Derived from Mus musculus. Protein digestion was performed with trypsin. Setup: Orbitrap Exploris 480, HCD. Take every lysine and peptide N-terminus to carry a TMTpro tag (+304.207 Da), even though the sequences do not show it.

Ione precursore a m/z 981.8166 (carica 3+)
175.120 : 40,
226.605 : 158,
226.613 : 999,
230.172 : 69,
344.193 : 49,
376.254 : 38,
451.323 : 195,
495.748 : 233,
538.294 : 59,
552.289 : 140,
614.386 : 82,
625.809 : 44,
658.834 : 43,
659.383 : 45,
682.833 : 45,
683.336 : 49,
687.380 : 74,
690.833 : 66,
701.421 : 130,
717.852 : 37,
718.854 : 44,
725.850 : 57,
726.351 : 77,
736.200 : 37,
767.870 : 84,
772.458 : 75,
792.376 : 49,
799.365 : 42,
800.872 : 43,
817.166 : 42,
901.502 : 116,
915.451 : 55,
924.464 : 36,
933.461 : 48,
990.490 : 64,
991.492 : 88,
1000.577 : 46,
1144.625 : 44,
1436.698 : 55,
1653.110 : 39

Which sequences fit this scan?
  ASSHSTDLM(+15.99)EAM(+15.99)AMGSVEASYK (very likely, 90%)
  ASSHSTDLM(+15.99)EAMAM(+15.99)GSVEASYK (long shot, 5%)
Localization is not certain.

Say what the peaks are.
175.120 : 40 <unassigned>,
226.605 : 158 <unassigned>,
226.613 : 999 <unassigned>,
230.172 : 69 <unassigned>,
344.193 : 49 <b4^2+>,
376.254 : 38 <b1>,
451.323 : 195 <y1>,
495.748 : 233 <b7^2+>,
538.294 : 59 <unassigned>,
552.289 : 140 <b8^2+>,
614.386 : 82 <y2>,
625.809 : 44 <b9^2+>,
658.834 : 43 <unassigned>,
659.383 : 45 <a4>,
682.833 : 45 <unassigned>,
683.336 : 49 <unassigned>,
687.380 : 74 <b4>,
690.833 : 66 <unassigned>,
701.421 : 130 <y3>,
717.852 : 37 <unassigned>,
718.854 : 44 <unassigned>,
725.850 : 57 <b11^2+>,
726.351 : 77 <b11^2+ 13C>,
736.200 : 37 <unassigned>,
767.870 : 84 <unassigned>,
772.458 : 75 <y4>,
792.376 : 49 <unassigned>,
799.365 : 42 <b12^2+>,
800.872 : 43 <unassigned>,
817.166 : 42 <unassigned>,
901.502 : 116 <y5>,
915.451 : 55 <unassigned>,
924.464 : 36 <unassigned>,
933.461 : 48 <unassigned>,
990.490 : 64 <b7>,
991.492 : 88 <unassigned>,
1000.577 : 46 <y6>,
1144.625 : 44 <y8>,
1436.698 : 55 <unassigned>,
1653.110 : 39 <unassigned>

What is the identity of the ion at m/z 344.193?
m/z 344.193 is b4^2+: the first 4 residues (ASSH), charge 2+.

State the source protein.
Isoform M1 of Pyruvate kinase PKM (Pkm, P52480-2), residues 401 to 422.

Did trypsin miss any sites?
None.